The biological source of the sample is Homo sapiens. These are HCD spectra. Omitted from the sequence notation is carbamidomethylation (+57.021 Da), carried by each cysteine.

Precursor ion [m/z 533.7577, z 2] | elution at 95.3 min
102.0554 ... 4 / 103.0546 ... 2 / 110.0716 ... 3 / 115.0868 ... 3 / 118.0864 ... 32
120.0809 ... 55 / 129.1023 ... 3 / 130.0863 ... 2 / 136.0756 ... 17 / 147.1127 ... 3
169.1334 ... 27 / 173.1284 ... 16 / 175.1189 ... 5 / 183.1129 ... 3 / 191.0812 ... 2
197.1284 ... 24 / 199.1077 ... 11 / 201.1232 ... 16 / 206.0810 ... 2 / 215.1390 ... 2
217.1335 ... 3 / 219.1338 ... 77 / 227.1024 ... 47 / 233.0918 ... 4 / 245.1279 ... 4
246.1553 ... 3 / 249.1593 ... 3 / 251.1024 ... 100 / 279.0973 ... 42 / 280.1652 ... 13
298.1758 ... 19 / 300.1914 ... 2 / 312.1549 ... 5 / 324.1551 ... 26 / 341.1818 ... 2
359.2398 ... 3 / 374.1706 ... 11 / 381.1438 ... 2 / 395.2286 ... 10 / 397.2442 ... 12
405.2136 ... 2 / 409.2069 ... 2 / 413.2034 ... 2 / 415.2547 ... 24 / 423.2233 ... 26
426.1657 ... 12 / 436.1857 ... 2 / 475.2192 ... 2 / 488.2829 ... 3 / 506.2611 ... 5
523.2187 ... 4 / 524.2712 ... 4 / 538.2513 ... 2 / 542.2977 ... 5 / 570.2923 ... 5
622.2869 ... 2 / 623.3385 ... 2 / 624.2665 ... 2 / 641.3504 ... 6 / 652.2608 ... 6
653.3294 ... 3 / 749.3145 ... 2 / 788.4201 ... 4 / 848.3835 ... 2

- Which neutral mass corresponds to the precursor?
  A neutral mass of 1065.501 Da follows from (m/z − 1.00728) × 2.

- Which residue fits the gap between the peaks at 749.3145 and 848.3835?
  The two peaks differ by 99.0690; this matches valine (V), residue mass 99.0684.

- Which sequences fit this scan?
  DYFPEPVTV
Probability: 99%

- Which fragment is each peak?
  m/z 251.1024: a2
m/z 219.1338: y2
m/z 120.0809: immonium F
m/z 227.1024: internal-PE
m/z 279.0973: b2
m/z 118.0864: y1
m/z 169.1334: internal-PV-CO
m/z 324.1551: internal-PEP
m/z 423.2233: internal-PEPV
m/z 197.1284: internal-PV
m/z 415.2547: y4
m/z 298.1758: internal-PVT
m/z 136.0756: immonium Y
m/z 201.1232: y2-H2O
m/z 280.1652: internal-PVT-H2O
m/z 397.2442: y4-H2O
m/z 426.1657: b3
m/z 199.1077: internal-PE-CO
m/z 374.1706: internal-FPE
m/z 652.2608: b5
m/z 641.3504: y6
m/z 524.2712: internal-PEPVT
m/z 788.4201: y7
m/z 245.1279: internal-FP
m/z 523.2187: b4
m/z 102.0554: immonium E
m/z 217.1335: internal-FP-CO
m/z 624.2665: a5
m/z 749.3145: b6
m/z 848.3835: b7
m/z 623.3385: y6-H2O
m/z 300.1914: y3-H2O

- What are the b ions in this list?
  b2, b3, b4, b5, b6 and b7.

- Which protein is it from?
  Immunoglobulin gamma-1 heavy chain (P0DOX5), residues 150 to 158; number of other genes with the same peptide: 4.

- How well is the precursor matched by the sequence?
  Computed m/z 533.7582, giving -1.0 ppm error.

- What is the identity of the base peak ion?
  Ion: a2. m/z: 251.1024. Corresponds to the first 2 residues (DY), charge 1+, minus CO.